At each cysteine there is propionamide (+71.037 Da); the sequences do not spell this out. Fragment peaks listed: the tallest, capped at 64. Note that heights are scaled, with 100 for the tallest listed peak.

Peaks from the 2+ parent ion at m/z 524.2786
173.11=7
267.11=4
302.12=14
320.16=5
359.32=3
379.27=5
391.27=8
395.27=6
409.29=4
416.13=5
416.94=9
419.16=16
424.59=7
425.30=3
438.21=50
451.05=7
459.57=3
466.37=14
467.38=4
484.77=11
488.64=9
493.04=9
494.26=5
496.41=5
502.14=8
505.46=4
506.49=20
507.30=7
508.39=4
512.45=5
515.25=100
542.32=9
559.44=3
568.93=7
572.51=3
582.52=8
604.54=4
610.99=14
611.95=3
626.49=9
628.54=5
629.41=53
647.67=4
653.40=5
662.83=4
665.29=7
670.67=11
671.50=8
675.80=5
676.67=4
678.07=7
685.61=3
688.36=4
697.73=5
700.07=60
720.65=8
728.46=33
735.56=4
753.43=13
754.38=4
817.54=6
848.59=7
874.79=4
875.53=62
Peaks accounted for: y3 at 395.27 | y4 at 466.37 | y5 at 629.41 | y6 at 728.46 | y7 at 875.53 | y7^2 at 438.21 | b2 at 173.11 | b3 at 320.16 | b4 at 419.16 | b6 at 653.40 | b3-H2O at 302.12 | a4 at 391.27 | precursor-H2O^2 at 515.25 | y4 13C at 467.38
ID: ATFVYATFK, very high
Modified residues: none
Calculated mass: 1046.5437 Da
Mass error: -1.0 ppm
Matched intensity: 51%
Observed mass: 1046.543 Da

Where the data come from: Recorded for this sample: run type: fraction series; organism: Methanosaeta and Candidatus Velamenicoccus archaeovorus (enrichment culture); material: cells; medium: methanogenic medium with limonene as carbon source; extract: 10 000 S pellet (10kS cells); fraction: gel slice 04. The protein sample was treated with trypsin for digestion. Spectra were acquired by CID fragmentation; the instrument was LTQ Orbitrap Velos. Fragments were measured at unit resolution, so match them within 0.5 m/z.